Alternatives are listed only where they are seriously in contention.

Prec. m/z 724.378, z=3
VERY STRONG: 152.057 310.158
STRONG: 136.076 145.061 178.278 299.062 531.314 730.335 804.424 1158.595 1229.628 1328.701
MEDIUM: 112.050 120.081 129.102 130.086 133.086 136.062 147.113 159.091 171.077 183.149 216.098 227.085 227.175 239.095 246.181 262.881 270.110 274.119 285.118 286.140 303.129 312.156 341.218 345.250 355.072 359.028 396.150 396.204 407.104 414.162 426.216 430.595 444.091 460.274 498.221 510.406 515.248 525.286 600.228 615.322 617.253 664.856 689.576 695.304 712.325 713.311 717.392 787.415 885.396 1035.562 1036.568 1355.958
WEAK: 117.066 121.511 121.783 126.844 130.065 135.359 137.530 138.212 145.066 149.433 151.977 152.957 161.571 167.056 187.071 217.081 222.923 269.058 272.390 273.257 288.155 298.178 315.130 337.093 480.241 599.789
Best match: SGASEANLIVAK(bio)SWADVVK
Assignment confidence: 90%
Not ruled out: none close
Mods: biotinylation on K12 | Elemental formula: C96H155N25O30S | Calculated monoisotopic mass: 2170.1092 Da | Explained intensity: 48% | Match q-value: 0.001 | Protein match: Proliferation marker protein Ki-67 (Mki67, E9PVX6) | Position in protein: 588-606 | Neutral mass: 2170.112 Da | Order taken from the database: S1-G2, E5-N7
Assigned peaks: 804.424 = y_7+ | 730.335 = b_8+ | 145.061 = b_2+ | 1229.628 = y_9+ | 1328.701 = y_10+ | 1158.595 = y_8+ | 531.314 = y_5+ | 717.392 = y_6+ | 147.113 = y_1+ | 713.311 = b_8-NH3+ | 525.286 = VAK(bio) internal | 617.253 = b_7+ | 664.856 = y_10++ | 246.181 = y_2+ | 129.102 = y_1-H2O+ | 216.098 = b_3+ | 600.228 = b_7-NH3+ | 615.322 = y_9++ | 426.216 = AK(bio) internal | 274.119 = SW internal | 159.091 = W immonium | 286.140 = ADV internal | 345.250 = y_3+ | 130.086 = y_1-NH3+ | 460.274 = y_4+ | 227.175 = LI internal | 712.325 = b_8-H2O+ | 414.162 = b_5-H2O+ | 341.218 = NLI internal | 285.118 = b_4-H2O+ | 303.129 = b_4+ | 315.130 = EAN internal | 217.081 = SE internal | 187.071 = AD internal | 117.066 = a_2+

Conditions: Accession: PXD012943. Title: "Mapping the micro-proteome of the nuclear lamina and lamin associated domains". Source organism: Mus musculus. The peptides come from proteins digested with trypsin. Acquisition details: instrument LTQ Orbitrap, fragmentation HCD.